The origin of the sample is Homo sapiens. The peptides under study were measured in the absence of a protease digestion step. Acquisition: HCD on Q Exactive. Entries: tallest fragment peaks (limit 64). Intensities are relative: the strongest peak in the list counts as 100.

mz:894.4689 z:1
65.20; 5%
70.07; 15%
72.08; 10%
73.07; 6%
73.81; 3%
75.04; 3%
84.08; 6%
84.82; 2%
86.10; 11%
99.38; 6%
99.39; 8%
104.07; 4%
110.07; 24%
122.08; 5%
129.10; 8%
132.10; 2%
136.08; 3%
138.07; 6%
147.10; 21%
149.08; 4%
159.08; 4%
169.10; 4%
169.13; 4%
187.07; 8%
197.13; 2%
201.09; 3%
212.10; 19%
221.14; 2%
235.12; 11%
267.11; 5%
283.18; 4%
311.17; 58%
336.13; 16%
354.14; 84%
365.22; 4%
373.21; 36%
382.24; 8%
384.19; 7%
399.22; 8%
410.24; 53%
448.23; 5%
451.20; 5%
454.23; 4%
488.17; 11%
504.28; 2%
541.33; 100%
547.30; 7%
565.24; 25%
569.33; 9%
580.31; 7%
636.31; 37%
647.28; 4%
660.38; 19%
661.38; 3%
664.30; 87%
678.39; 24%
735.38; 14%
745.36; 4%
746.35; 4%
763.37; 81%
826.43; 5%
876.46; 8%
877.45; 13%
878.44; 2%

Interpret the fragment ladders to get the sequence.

In neutral form, the 1+ precursor at m/z 894.4689 has a mass of 893.462 Da.

y ladder, read from the C-terminal end, beginning with water plus a proton (19.018):
y1 132.10: +113.08 = L/I
y? 541.33: +409.23 = a gap, not read here
y? 678.39: +137.06 = H
The gap from the last y ion to the whole peptide (MH+) is 216.08, which corresponds to a gap (could be C + L/I, or D + T, or E + S, in either order)

The b-ion series, read from the N-terminus, with a start of 1.007 (one proton):
b? 354.14: +353.13 = a gap, not read here
b? 451.20: +97.06 = P
b? 565.24: +114.04 = N
b? 664.30: +99.06 = V
b? 763.37: +99.07 = V
Last b ion to MH+ minus water: 113.09 = L/I

These steps get as far as [gap 216.08]HPNVVL, leaving the gaps open. Read L as L or I.

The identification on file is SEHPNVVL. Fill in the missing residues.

The gap of 216.08 is SE, calculated 216.075.
Peptide mass: 893.461 Da (calculated).

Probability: 0.99
Ion assignments: 70.07 is immonium P | 72.08 is immonium V | 86.10 is immonium L/I | 110.07 is immonium H | 132.10 is y1 | 212.10 is internal PN | 235.12 is internal HP | 267.11 is internal EH | 311.17 is internal PNV | 354.14 is b3 | 410.24 is internal PNVV | 448.23 is internal HPNV | 451.20 is b4 | 541.33 is y5 | 565.24 is b5 | 636.31 is a6 | 647.28 is b6-NH3 | 664.30 is b6 | 678.39 is y6 | 735.38 is a7 | 745.36 is b7-H2O | 746.35 is b7-NH3 | 763.37 is b7 | 876.46 is parent-H2O | 877.45 is parent-NH3